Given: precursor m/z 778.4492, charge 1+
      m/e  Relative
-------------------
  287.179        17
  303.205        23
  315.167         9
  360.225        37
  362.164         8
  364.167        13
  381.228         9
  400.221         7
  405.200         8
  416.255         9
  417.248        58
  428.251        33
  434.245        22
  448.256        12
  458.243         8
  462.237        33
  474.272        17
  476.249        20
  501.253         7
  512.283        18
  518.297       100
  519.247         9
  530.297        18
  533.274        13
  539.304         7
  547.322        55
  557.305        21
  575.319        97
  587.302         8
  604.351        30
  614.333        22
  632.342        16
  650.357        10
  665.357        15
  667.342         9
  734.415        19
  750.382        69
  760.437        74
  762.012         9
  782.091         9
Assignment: IFTGGVGK (prob. 99%)
PTMs: none; Chemical formula: C36H59N9O10; Error: +4.4 ppm; Explained intensity: 62%; Bonds covered: 7 of 7; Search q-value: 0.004; From protein: Choline/ethanolaminephosphotransferase 1 (CEPT1, Q9Y6K0); Position in protein: 269-276; Species: Homo sapiens; Precursor neutral mass: 777.442 Da; Order not shown by the fragments: none
Assignments:
ion	m/z
y3	303.205
int. TGGV	315.167
y4	360.225
y5-NH3	400.221
y5	417.248
a5	448.256
b5-H2O	458.243
b5	476.249
y6	518.297
a6	547.322
b6-H2O	557.305
b6	575.319
a7	604.351
b7-H2O	614.333
b7	632.342
y7	665.357
precursor-H2O	760.437

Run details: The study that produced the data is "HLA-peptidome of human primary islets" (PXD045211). Species sampled: Homo sapiens. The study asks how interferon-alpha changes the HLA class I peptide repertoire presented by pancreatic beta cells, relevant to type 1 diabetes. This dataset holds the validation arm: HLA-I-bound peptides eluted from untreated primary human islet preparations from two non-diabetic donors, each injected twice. Recorded for this sample: material: pancreatic islets; clinical group: non-diabetic donor; treatment: none (untreated); extract: HLA class I-bound peptides (W6/32 immunoprecipitation). The experiment did not involve protease digestion of the sample. Spectra were acquired on timsTOF SCP.